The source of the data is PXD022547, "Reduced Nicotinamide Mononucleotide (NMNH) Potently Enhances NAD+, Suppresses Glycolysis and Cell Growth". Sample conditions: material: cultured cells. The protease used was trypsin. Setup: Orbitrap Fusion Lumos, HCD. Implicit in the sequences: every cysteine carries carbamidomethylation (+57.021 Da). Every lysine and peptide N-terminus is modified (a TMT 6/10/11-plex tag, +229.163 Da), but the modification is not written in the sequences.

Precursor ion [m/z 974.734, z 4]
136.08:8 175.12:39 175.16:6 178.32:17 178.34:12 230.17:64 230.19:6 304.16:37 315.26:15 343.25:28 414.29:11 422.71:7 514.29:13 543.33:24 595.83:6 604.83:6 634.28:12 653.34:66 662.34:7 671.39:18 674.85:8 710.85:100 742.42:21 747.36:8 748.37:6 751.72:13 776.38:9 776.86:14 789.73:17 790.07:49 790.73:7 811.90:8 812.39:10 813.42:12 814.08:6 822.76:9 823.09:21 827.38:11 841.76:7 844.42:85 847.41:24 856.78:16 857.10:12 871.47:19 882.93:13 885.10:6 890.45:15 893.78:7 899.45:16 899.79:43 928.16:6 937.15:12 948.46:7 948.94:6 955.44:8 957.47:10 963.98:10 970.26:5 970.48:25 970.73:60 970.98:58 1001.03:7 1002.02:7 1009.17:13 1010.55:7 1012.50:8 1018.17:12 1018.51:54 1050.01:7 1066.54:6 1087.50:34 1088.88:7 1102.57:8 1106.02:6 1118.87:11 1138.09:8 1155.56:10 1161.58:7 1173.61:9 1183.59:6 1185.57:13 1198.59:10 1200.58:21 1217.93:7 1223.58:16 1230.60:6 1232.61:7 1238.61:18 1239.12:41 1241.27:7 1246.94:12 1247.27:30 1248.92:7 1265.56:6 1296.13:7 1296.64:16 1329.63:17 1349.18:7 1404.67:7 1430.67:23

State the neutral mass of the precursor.
Taking the proton mass 1.00728 off the m/z and then multiplying by 4 gives 3894.907 Da.

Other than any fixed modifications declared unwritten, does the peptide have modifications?
None.

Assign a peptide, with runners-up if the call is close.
{"LAEQAERYDDMAAAMKNVTELNEPLSNEER": "99%"}

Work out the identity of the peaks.
710.85: b(10)++, 844.42: y(7), 653.34: b(9)++, 230.17: intact tag, 970.73: p-NH3++++ 13C, 970.98: p-NH3++++ 13C2, 899.79: b(20)+++ 13C, 1239.12: y(20)++ 13C, 175.12: y(1), 304.16: y(2), 1087.50: y(9), 343.25: b(1), 970.48: p-NH3++++, 543.33: b(3), 847.41: b(13)++, 1430.67: y(12), 823.09: b(18)+++ 13C, 742.42: b(5), 1200.58: y(10), 871.47: b(6), 1238.61: y(20)++, 671.39: b(4), 1329.63: y(11), 789.73: b(17)+++, 899.45: b(20)+++, 1296.64: y(21)++ 13C, 315.26: a(1), 751.72: b(16)+++, 882.93: b(14)++, 514.29: b(7)++, 1009.17: y(24)+++, 634.28: y(5), 1018.17: b(23)+++, 937.15: b(21)+++, 414.29: b(2), 827.38: y(7)-NH3, 776.38: b(11)++, 1173.61: b(8)-NH3, 822.76: b(18)+++, 747.36: y(6), 811.90: b(12)++, 136.08: immonium Y, 955.44: y(8)-H2O, 422.71: y(7)++, 1241.27: b(29)+++, 1010.55: b(7)-NH3, 1296.13: y(21)++, 948.46: b(15)++, 1001.03: y(15)++, 595.83: b(8)++, 1066.54: y(16)++

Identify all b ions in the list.
b1, b2, b3, b4, b5, b6, b7, b8, b9, b10, b11, b12, b13, b14, b15, b16, b17, b18, b20, b21, b23 and b29.